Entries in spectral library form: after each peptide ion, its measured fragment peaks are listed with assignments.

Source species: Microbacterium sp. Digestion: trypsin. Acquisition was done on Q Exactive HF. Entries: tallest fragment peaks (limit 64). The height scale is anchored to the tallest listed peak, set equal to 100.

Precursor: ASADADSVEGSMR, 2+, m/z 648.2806
131.0818 = 26 a2
141.0660 = 23 b2-H2O
159.0760 = 28 b2
167.0814 = 27
187.0726 = 30 int. AD
212.1029 = 25 b3-H2O
212.6994 = 29
212.7196 = 25
218.1486 = 24
450.2134 = 31 y4
579.2565 = 36 y5
765.3522 = 96 y7
880.3806 = 100 y8
951.4157 = 82 y9
1066.4332 = 74 y10
Est. probability: 99%

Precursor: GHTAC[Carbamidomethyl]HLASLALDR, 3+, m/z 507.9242
110.0718 = 100 H immonium
129.1021 = 15
133.0432 = 12 C(cam) immonium
167.0920 = 21 a2
175.1184 = 70 y1
178.0600 = 12
195.0880 = 77 b2
201.1230 = 16 int. SL
205.1005 = 13
302.6024 = 11
474.2654 = 13 y4
527.2040 = 15 b5
646.2448 = 15 b6-H2O
664.2674 = 16 b6
674.3811 = 66 y6
745.4200 = 92 y7
858.5121 = 18 y8
859.5019 = 13
974.0667 = 13
Est. probability: 99%

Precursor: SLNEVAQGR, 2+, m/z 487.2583
70.0659 = 17
72.0815 = 18 V immonium
84.0812 = 25
86.0969 = 49 L/I immonium
110.0713 = 68
129.1024 = 27
130.0866 = 26
147.1123 = 27
173.1280 = 100 a2
201.1244 = 20 b2
212.7545 = 27
232.1363 = 17 y2
302.6005 = 16
431.2354 = 52 y4
530.3072 = 50 y5
773.3843 = 25 y7
Est. probability: 99%

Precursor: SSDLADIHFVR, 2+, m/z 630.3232
92.7754 = 5
102.0553 = 5
110.0717 = 16 H immonium
129.0658 = 18
143.1180 = 16
147.0767 = 29 a2
157.0607 = 17 b2-H2O
157.1326 = 5
171.1129 = 5
175.0708 = 17 b2
175.1184 = 36 y1
201.1235 = 17 int. DL-CO
203.1027 = 9
229.1164 = 14 int. DL
272.0876 = 52 b3-H2O
274.1881 = 10 y2
290.0984 = 94 b3
300.1554 = 8 int. DLA
316.1494 = 6 int. SDL
375.1925 = 12
415.1841 = 6 int. DLAD
421.2557 = 30 y3
558.3127 = 56 y4
671.4014 = 59 y5
786.4233 = 64 y6
857.4592 = 100 y7
970.5430 = 27 y8
1031.5338 = 5
1085.5809 = 32 y9
Est. probability: 99%